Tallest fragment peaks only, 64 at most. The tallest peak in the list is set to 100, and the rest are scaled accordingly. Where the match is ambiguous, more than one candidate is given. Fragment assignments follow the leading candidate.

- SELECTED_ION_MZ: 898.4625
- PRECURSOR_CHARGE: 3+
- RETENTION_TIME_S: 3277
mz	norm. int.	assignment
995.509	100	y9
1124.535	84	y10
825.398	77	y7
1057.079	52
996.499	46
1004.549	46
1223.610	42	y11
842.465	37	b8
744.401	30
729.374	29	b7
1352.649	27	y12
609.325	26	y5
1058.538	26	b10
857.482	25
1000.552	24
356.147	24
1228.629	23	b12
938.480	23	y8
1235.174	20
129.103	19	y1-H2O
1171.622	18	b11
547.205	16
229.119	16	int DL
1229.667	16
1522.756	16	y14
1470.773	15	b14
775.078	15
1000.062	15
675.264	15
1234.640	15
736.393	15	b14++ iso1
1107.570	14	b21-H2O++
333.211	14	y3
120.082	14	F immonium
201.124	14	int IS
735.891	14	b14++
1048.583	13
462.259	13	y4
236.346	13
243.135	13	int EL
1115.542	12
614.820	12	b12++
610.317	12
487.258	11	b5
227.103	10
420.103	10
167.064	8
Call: ADKTAELLTDLGLEVEGISEFESVK [0.99]
Precursor mass error: -1.4 ppm
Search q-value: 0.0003
Source protein: Phenylalanine--tRNA ligase beta subunit (pheT, F0R9Z1)
Residues: 18-42
Taxon: Cellulophaga lytica
Precursor neutral mass: 2692.366 Da
Specificity: one end was not made by the enzyme
Order taken from the database: A1-A5, E6-L7, T9-D10, S19-E20, S23-K25

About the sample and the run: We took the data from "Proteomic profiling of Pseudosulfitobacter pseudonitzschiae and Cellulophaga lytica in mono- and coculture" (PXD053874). The study's record names Cellulophaga lytica and Pseudosulfitobacter pseudonitzschiae. Cells harvested from RMAR agar plates, lysed in SDS/DTT buffer by sonication, digested using protein aggregation capture on microparticles; nano-LC (nLC1000) Orbitrap Exploris 480 data-dependent MS/MS, label-free quantification with MaxQuant. Experimental condition: material: cells from agar colonies; medium: RMAR agar (1.2% agar). Protease for the digest: trypsin. Tandem mass spectra were obtained on Orbitrap Exploris 480 by means of HCD fragmentation.